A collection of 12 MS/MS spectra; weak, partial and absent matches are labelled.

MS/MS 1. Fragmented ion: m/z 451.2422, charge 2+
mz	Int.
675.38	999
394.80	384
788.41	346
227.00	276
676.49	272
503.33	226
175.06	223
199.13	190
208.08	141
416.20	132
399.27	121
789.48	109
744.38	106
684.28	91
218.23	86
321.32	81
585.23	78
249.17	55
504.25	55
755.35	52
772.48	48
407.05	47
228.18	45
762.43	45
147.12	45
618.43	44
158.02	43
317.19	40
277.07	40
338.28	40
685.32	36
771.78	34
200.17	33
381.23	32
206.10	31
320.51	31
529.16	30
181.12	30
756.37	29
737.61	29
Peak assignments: 147.12 is y_1, 218.23 is y_2, 317.19 is y_3, 503.33 is y_4, 618.43 is y_5, 675.38 is y_6, 338.28 is y_6++, 762.43 is y_7, 227.00 is b_2, 399.27 is b_4, 585.23 is b_5, 684.28 is b_6, 755.35 is b_7, 744.38 is y_7-H2O, 381.23 is b_4-H2O, 199.13 is a_2, 504.25 is y_4 M+1, 676.49 is y_6 M+1, 685.32 is b_6 M+1, 756.37 is b_7 M+1
Proposed peptide: [Delta:H(2)C(2)]-LSGDWVAK (favoured, 75%)

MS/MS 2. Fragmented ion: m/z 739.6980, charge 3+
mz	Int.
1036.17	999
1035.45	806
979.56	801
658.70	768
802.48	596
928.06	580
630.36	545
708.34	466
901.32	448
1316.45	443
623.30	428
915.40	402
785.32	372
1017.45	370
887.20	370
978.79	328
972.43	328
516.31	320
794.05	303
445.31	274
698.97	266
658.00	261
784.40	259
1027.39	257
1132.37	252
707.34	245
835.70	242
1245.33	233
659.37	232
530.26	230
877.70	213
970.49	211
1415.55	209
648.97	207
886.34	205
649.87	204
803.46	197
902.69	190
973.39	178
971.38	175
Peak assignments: 445.31 is y_4, 516.31 is y_5, 630.36 is y_6, 802.48 is y_8, 901.32 is y_9, 972.43 is y_10, 530.26 is b_5, 1017.45 is b_10, 1132.37 is b_11, 623.30 is b_12++, 1316.45 is b_13, 658.70 is b_13++, 1415.55 is b_14, 708.34 is b_14++, 887.20 is b_18++, 915.40 is b_19++, 979.56 is b_20++, 1036.17 is b_21++, 784.40 is y_8-H2O, 970.49 is b_20-H2O++, 803.46 is y_8 M+1, 973.39 is y_10 M+1
Proposed peptide: [Delta:H(2)C(2)]-SGETEDSTIADIAVATNAGQIK (outside chance, 30%)

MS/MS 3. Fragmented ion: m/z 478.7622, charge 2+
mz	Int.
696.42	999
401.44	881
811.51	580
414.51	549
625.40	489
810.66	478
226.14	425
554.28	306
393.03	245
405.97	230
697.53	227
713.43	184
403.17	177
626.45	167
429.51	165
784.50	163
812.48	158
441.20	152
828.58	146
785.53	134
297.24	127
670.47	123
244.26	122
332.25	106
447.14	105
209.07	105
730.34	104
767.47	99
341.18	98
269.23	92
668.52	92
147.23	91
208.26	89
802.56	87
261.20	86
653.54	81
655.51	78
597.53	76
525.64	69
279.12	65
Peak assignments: 147.23 is y_1, 261.20 is y_2, 332.25 is y_3, 403.17 is y_4, 401.44 is y_7++, 441.20 is b_3, 554.28 is b_4, 625.40 is b_5, 696.42 is b_6, 810.66 is b_7, 405.97 is b_7++, 244.26 is y_2-NH3, 784.50 is y_7-NH3, 597.53 is a_5, 626.45 is b_5 M+1, 697.53 is b_6 M+1
Proposed peptide: [Delta:H(2)C(2)]-EREIAANK (uncertain, 40%)

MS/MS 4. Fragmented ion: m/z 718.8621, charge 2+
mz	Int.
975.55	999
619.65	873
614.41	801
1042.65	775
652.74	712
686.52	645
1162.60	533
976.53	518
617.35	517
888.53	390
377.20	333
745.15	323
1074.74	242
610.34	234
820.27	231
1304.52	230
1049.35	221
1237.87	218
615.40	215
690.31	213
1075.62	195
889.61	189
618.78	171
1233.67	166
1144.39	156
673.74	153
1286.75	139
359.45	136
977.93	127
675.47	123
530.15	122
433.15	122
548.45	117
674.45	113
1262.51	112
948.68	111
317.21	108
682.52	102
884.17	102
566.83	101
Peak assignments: 359.45 is y_3, 614.41 is y_6, 976.53 is y_9, 548.45 is b_5, 1262.51 is b_12, 690.31 is b_6-H2O, 615.40 is y_6 M+1
Proposed peptide: VVYVSC[Carbamidomethyl]N[Deamidated]PGTLAR (secure, 98%)
Elemental formula: C62H101N17O20S | Theoretical neutral mass: 1435.7130 Da | Share of listed intensity explained: 18% | Bond coverage: 5 of 12 | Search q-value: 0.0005

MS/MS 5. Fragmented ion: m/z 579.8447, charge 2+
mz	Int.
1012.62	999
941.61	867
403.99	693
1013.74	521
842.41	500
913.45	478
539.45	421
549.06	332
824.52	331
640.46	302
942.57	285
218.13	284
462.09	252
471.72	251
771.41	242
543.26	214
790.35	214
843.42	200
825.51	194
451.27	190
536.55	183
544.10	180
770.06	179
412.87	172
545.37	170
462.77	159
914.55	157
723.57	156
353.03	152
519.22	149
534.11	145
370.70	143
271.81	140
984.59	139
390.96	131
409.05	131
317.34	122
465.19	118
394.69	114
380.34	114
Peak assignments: 218.13 is y_2, 317.34 is y_3, 519.22 is y_5, 790.35 is y_8, 539.45 is b_5, 640.46 is b_6, 842.41 is b_8, 941.61 is b_9, 1012.62 is b_10, 723.57 is b_7-H2O, 824.52 is b_8-H2O, 843.42 is b_8 M+1, 942.57 is b_9 M+1, 1013.74 is b_10 M+1
Proposed peptide: [Acetyl]-RAVGLTTTVAK (favoured, 65%)

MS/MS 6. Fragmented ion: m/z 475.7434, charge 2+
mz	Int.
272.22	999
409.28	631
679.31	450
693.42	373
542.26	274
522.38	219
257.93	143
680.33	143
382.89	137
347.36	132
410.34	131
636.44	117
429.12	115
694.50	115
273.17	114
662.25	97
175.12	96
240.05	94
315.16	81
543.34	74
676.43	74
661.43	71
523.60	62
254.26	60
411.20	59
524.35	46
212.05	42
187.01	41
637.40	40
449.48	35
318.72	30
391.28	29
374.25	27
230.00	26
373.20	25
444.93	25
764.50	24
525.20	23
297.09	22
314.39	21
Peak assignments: 175.12 is y_1, 272.22 is y_2, 409.28 is y_3, 522.38 is y_4, 636.44 is y_5, 318.72 is y_5++, 693.42 is y_6, 347.36 is y_6++, 764.50 is y_7, 382.89 is y_7++, 187.01 is b_2, 315.16 is b_4, 429.12 is b_5, 542.26 is b_6, 679.31 is b_7, 254.26 is y_2-H2O, 391.28 is y_3-H2O, 676.43 is y_6-NH3, 240.05 is b_3-H2O, 297.09 is b_4-H2O, 524.35 is b_6-H2O, 661.43 is b_7-H2O, 662.25 is b_7-NH3, 410.34 is y_3 M+1, 543.34 is b_6 M+1, 637.40 is y_5 M+1, 680.33 is b_7 M+1, 694.50 is y_6 M+1
Proposed peptide: [Formyl]-GTAGNIHPR (probable, 90%)
Elemental formula: C39H63N15O13 | Theoretical neutral mass: 949.4730 Da | Share of listed intensity explained: 89% | Bond coverage: 7 of 8 | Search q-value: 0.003

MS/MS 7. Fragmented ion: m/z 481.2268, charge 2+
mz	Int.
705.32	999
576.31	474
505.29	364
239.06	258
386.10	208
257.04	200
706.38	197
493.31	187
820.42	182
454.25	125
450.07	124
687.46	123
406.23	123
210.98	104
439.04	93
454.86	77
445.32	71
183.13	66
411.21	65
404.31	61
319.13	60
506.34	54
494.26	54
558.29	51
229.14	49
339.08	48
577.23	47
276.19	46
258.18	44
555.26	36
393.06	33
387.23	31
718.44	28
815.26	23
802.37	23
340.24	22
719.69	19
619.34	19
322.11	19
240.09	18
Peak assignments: 276.19 is y_2, 404.31 is y_3, 505.29 is y_4, 576.31 is y_5, 705.32 is y_6, 820.42 is y_7, 257.04 is b_2, 386.10 is b_3, 815.26 is b_7, 802.37 is y_7-H2O, 239.06 is b_2-H2O, 229.14 is a_2, 506.34 is y_4 M+1, 577.23 is y_5 M+1, 706.38 is y_6 M+1
Proposed peptide: [Acetyl]-VDEATQEK (favoured, 75%)

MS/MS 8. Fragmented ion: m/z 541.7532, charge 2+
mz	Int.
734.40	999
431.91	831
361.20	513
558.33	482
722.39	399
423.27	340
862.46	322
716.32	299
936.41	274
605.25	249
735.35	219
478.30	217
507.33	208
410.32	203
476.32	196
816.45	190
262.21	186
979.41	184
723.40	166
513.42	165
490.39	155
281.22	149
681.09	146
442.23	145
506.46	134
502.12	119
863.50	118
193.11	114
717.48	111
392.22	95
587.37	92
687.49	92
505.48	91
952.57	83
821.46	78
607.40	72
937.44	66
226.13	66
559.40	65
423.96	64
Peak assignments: 262.21 is y_2, 361.20 is y_3, 476.32 is y_4, 605.25 is y_5, 734.40 is y_6, 862.46 is y_7, 431.91 is y_7++, 513.42 is y_8++, 478.30 is b_4, 607.40 is b_5, 722.39 is b_6, 821.46 is b_7, 936.41 is b_8, 587.37 is y_5-H2O, 193.11 is a_2, 723.40 is b_6 M+1, 735.35 is y_6 M+1, 863.50 is y_7 M+1, 937.44 is b_8 M+1
Proposed peptide: GYKQ[Deamidated]EDVDK (secure, 99%)
Elemental formula: C46H71N11O19 | Theoretical neutral mass: 1081.4928 Da | Share of listed intensity explained: 61% | Bond coverage: 8 of 8 | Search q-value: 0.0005

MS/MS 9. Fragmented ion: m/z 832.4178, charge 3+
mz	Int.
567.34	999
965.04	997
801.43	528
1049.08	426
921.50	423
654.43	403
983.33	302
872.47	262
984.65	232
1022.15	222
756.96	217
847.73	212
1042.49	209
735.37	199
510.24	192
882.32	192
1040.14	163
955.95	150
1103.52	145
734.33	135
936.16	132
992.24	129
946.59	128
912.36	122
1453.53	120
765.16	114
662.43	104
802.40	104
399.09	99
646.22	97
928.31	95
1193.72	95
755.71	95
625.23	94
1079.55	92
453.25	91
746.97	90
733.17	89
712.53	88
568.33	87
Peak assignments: 453.25 is y_3, 510.24 is y_4, 567.34 is y_5, 654.43 is y_6, 801.43 is y_7, 872.47 is y_8, 1042.49 is y_10, 756.96 is y_15++, 936.16 is y_19++, 1049.08 is y_21++, 399.09 is b_3, 625.23 is b_5, 712.53 is b_6, 882.32 is b_8, 983.33 is b_9, 921.50 is b_18++, 965.04 is b_19++, 1022.15 is b_21++, 1103.52 is b_22++, 1040.14 is y_21-H2O++, 746.97 is b_15-H2O++, 955.95 is b_19-H2O++, 984.65 is b_20-H2O++, 568.33 is y_5 M+1, 802.40 is y_7 M+1
Proposed peptide: [Acetyl]-EQVILSAVTGQADVGLAFSGGYDR (favoured, 80%)

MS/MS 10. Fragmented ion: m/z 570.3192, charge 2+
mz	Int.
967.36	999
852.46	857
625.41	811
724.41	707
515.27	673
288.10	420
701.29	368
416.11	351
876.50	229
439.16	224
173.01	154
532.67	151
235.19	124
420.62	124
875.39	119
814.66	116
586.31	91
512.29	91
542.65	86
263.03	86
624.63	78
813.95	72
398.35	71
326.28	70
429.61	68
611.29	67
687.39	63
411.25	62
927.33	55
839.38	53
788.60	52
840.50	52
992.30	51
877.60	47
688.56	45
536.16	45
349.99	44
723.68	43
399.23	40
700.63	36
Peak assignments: 173.01 is y_2, 288.10 is y_3, 416.11 is y_4, 515.27 is y_5, 586.31 is y_6, 701.29 is y_7, 814.66 is y_8, 927.33 is y_9, 326.28 is b_3, 439.16 is b_4, 625.41 is b_6, 724.41 is b_7, 852.46 is b_8, 967.36 is b_9, 536.16 is b_5-H2O, 411.25 is a_4
Proposed peptide: VLLIDAVQDPG (secure, 99%)
Elemental formula: C51H86N12O17 | Theoretical neutral mass: 1138.6234 Da | Share of listed intensity explained: 76% | Bond coverage: 8 of 10 | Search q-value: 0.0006 | Specificity: one end was not made by the enzyme

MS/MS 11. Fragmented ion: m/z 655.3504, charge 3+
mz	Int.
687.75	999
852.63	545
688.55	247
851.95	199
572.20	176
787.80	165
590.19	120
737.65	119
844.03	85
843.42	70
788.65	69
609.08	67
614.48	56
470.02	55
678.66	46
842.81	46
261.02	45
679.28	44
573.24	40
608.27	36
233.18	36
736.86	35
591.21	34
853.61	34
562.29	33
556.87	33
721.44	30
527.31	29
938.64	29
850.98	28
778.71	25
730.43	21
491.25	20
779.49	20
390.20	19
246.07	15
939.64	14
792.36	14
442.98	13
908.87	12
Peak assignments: 938.64 is y_9, 470.02 is y_9++, 527.31 is y_10++, 609.08 is y_11++, 687.75 is y_13++, 737.65 is y_14++, 787.80 is y_15++, 852.63 is y_16++, 261.02 is b_2, 390.20 is b_3, 491.25 is b_4, 590.19 is b_5, 572.20 is b_5-H2O, 730.43 is b_7-H2O, 233.18 is a_2, 573.24 is b_5-H2O M+1, 591.21 is b_5 M+1, 939.64 is y_9 M+1
Proposed peptide: FIETVGTYN[Deamidated]PVAKPAEVK (probable, 90%)
Elemental formula: C91H142N20O28 | Theoretical neutral mass: 1963.0302 Da | Share of listed intensity explained: 68% | Bond coverage: 7 of 17 | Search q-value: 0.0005

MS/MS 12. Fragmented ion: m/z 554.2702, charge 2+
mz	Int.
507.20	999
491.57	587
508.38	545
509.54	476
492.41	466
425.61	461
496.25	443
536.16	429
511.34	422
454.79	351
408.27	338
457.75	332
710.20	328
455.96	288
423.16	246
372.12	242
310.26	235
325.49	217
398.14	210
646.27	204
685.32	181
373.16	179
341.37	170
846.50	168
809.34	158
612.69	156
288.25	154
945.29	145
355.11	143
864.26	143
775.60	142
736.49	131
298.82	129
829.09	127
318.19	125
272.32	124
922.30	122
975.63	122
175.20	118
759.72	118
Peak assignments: 310.26 is y_3, 423.16 is y_4, 710.20 is y_7, 809.34 is y_8, 398.14 is b_4, 685.32 is b_7, 945.29 is b_9
Proposed peptide: GIQVGTEIM[Oxidation]SG (uncertain, 50%)

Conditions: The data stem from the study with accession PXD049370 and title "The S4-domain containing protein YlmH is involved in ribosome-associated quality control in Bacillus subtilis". Source species: Bacillus subtilis subsp. subtilis str. 168. The study looks for new ribosome rescue factors in Bacillus subtilis and identifies YlmH as a ribosome-associated quality control factor. Proteomics of anti-FLAG pull-downs (YlmH-FLAG, other tagged proteins and an untagged control) confirmed that YlmH co-purifies with 50S ribosomal subunit proteins. The protease used was trypsin. The data come from Q Exactive Plus. Low-resolution MS/MS; allow 0.5 m/z on fragment masses.